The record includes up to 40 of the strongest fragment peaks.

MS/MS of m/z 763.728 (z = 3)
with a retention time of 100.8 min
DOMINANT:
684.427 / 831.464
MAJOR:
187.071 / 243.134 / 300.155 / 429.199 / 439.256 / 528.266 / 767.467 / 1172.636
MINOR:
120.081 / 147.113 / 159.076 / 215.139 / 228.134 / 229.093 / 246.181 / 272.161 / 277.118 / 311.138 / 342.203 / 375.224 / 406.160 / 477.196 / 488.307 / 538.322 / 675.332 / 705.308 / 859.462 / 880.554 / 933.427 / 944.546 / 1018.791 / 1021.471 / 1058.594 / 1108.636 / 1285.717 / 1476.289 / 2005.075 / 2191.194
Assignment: DALEVFEEAINNIM[Oxidation]PVLEVK
Confidence: 0.99
Close rivals: none found
Modified residues: oxidation on M14
Monoisotopic mass: 2288.1610 Da
Share of listed intensity explained: 90%
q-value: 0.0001
Species: Staphylococcus aureus
Residues whose order the peaks leave open: D1-A2, P15-V16
Ions assigned: F immonium at 120.081, y1 at 147.113, a2 at 159.076, b2 at 187.071, LE-CO internal at 215.139, IN internal at 228.134, NN internal at 229.093, LE internal at 243.134, y2 at 246.181, a3 at 272.161, FE internal at 277.118, b3 at 300.155, LEV internal at 342.203, y3 at 375.224, FEE internal at 406.160, b4 at 429.199, PVLE internal at 439.256, FEEA internal at 477.196, y4 at 488.307, b5 at 528.266, PVLEV internal at 538.322, b6 at 675.332, y6 at 684.427, y7-CH4SO at 767.467, y7 at 831.464, y8-CH4SO at 880.554, b8 at 933.427, y8 at 944.546, y9 at 1058.594, y10-CH4SO at 1108.636, y10 at 1172.636, y11 at 1285.717

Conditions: This sample is of Staphylococcus aureus origin. Recorded for this sample: extract: insoluble protein fraction, trypsin digest. The protease used was trypsin. Note that the instrument was Q Exactive.